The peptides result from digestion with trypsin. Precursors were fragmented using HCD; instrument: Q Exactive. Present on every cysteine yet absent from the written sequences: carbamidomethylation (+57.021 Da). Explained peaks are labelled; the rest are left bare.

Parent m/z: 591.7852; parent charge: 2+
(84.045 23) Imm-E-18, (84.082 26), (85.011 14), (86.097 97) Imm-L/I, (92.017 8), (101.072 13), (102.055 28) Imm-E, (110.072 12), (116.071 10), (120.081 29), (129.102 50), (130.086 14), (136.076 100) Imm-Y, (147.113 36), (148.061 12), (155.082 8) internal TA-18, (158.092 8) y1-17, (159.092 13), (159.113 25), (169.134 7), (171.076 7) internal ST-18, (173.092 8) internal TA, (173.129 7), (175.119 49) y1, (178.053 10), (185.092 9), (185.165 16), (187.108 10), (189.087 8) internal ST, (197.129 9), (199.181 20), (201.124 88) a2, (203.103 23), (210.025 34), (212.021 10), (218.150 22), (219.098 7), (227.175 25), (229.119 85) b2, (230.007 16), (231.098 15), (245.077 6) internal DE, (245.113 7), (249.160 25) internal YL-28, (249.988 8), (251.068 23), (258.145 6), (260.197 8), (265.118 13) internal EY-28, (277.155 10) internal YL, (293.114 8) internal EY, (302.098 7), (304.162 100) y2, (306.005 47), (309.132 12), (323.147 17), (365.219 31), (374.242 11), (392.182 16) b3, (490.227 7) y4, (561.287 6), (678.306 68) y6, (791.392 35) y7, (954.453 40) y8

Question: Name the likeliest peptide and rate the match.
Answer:
* VEYLSTADER | 99%

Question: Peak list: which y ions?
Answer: y1, y2, y4, y6, y7 and y8.

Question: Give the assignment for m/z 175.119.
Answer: The ion y1 gives the peak at m/z 175.119; it corresponds to the last residue (R), charge 1+.

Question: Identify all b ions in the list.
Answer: b2 and b3.

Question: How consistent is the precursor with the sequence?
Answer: Calc. m/z 591.7855, error -0.5 ppm.